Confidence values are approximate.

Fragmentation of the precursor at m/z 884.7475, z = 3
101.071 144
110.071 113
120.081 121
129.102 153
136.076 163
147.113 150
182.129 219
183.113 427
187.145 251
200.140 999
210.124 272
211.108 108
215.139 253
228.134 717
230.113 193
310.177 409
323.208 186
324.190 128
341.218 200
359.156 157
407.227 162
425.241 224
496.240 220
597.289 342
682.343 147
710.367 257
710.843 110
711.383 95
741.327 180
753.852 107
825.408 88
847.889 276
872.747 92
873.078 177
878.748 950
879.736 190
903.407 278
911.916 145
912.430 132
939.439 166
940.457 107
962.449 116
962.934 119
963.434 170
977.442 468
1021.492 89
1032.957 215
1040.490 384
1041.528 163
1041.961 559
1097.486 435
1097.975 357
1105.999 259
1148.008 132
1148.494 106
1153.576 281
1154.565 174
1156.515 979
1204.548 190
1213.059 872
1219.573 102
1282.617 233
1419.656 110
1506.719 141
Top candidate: QVITQEMQGMSHELTNDITGEYK [secure]
Mods: none | Calculated mass: 2651.2207 Da | Error: -0.0 ppm | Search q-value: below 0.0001 | Protein: Cardiolipin synthetase (Celly_0166, F0RGH6) | Protein positions: 41-63 | Species: Cellulophaga lytica | Stretches of unproven order: Q1-V2, G9-M10, S11-H12, G20-E21
Fragment assignments:
200.140 → a2
1156.515 → y20²⁺
878.748 → p-H2O³⁺
1213.059 → y21²⁺
228.134 → b2
1041.961 → y18²⁺
977.442 → y17²⁺
1097.486 → y19-NH3²⁺
310.177 → y2
1040.490 → y9
597.289 → y5
1153.576 → y10
903.407 → y16-NH3²⁺
847.889 → y15²⁺
210.124 → b2-H2O
1105.999 → y19²⁺
710.367 → y6
215.139 → int. IT
187.145 → int. IT-CO
1282.617 → y11
425.241 → b4-NH3
496.240 → y4
1032.957 → y18-H2O²⁺
341.218 → b3
230.113 → int. TQ
1204.548 → y21-NH3²⁺
323.208 → b3-H2O
741.327 → b13-H2O²⁺
963.434 → b17-H2O²⁺ iso1
939.439 → y8
136.076 → Y immonium
359.156 → int. TQE
129.102 → y1-H2O
147.113 → y1
682.343 → b6-NH3
911.916 → y16²⁺
101.071 → a1
1506.719 → y13
1148.008 → y20-NH3²⁺
324.190 → b3-NH3
962.934 → b17-H2O²⁺
110.071 → H immonium
211.108 → b2-NH3
753.852 → y13²⁺
940.457 → b8-H2O
825.408 → y7

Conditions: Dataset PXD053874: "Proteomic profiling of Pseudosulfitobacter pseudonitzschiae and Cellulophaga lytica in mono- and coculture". Species listed for the study: Cellulophaga lytica and Pseudosulfitobacter pseudonitzschiae. The digest was prepared with trypsin. Mass spectrometer Orbitrap Exploris 480, fragmentation HCD.